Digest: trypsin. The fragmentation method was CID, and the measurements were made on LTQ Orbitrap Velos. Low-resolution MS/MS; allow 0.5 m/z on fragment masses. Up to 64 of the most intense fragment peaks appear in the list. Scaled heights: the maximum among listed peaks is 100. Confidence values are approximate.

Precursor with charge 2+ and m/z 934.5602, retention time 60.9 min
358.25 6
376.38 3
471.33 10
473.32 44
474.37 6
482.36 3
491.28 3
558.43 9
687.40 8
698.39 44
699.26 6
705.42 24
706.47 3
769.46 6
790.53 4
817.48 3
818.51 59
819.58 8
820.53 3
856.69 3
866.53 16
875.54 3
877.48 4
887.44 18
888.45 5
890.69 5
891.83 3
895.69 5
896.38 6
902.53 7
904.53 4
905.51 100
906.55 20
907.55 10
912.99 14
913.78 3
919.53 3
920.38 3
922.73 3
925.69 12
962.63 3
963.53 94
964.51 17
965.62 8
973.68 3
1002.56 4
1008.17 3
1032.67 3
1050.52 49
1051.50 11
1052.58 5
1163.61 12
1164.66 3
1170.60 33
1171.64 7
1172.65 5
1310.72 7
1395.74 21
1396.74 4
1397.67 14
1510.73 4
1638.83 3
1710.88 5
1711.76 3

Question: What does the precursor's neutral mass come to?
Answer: First m/z − 1.00728, then × 2: 1867.106 Da.

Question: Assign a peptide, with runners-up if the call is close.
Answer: [TMT6plex]-QLSFISPPAPQPK[TMT6plex]
P(correct): 99%

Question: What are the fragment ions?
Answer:
376.38  y1
471.33  b2
473.32  y2
474.37  y2 13C
482.36  y7++
558.43  b3
687.40  b4-H2O
698.39  y4
699.26  y4 13C
705.42  b4
706.47  b4 13C
769.46  y5
790.53  a5
818.51  b5
819.58  b5 13C
866.53  y6
877.48  a6
887.44  b6-H2O
905.51  b6
906.55  b6 13C
925.69  precursor-H2O++
963.53  y7
964.51  y7 13C
1002.56  b7
1032.67  y8-H2O
1050.52  y8
1051.50  y8 13C
1163.61  y9
1164.66  y9 13C
1170.60  b9
1171.64  b9 13C
1310.72  y10
1395.74  b11
1396.74  b11 13C
1397.67  y11
1510.73  y12

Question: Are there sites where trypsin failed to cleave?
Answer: No missed sites.

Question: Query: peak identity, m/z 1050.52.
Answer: What appears at m/z 1050.52 is y8, namely the last 8 residues (SPPAPQPK), charge 1+.